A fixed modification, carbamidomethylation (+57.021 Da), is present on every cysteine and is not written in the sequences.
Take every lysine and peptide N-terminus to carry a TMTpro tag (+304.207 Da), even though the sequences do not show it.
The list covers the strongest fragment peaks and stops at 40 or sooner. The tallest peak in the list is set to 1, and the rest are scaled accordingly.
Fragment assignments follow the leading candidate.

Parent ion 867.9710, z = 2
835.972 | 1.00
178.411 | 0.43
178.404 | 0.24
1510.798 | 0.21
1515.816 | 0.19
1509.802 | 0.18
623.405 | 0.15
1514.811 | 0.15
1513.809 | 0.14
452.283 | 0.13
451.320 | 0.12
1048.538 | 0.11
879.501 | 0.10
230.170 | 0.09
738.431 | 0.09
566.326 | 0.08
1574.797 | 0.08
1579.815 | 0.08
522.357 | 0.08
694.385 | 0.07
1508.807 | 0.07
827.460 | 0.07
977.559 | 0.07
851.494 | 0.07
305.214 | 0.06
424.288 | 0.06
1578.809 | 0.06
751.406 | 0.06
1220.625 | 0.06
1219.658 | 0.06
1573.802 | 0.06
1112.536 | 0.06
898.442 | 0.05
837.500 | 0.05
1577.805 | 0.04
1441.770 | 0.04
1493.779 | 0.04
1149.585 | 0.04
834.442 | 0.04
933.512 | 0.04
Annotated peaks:
| m/z | ion |
|---|---|
| 451.320 | y1 +K |
| 522.357 | y2 +A |
| 623.405 | y3 +T |
| 738.431 | y4 +D |
| 837.500 | y5 +V |
| 452.283 | b1 +F |
| 566.326 | b2 +N |
| 694.385 | b3 +Q |
| 751.406 | b4 +G |
| 898.442 | b5 +M(+15.99) |
| 1112.536 | b7 +VD |
| 977.559 | y7-CH4SO |
| 1219.658 | y9-CH4SO |
| 834.442 | b5-CH4SO |
| 933.512 | b6-CH4SO |
| 1048.538 | b7-CH4SO |
| 1149.585 | b8-CH4SO |
| 1220.625 | b9-CH4SO |
| 424.288 | a1 |
| 835.972 | precursor-CH4SO(2+) |
| 305.214 | cleaved tag |
Plausible peptides:
1. FNQGM(+15.99)VDTAK | 0.99
Calculated monoisotopic mass: 1733.9268 Da | Error: +0.4 ppm | Explained intensity: 51% | Cleavages seen: 9 of 9 | From protein: Protein disulfide isomerase CRELD2 (CRELD2, Q6UXH1) | Precursor neutral mass: 1733.927 Da | Order not fixed by the main ion series: none

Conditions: Sample organism: Homo sapiens. For digestion, trypsin was used. Instrument used: Orbitrap Fusion Lumos. Fragmentation used: HCD.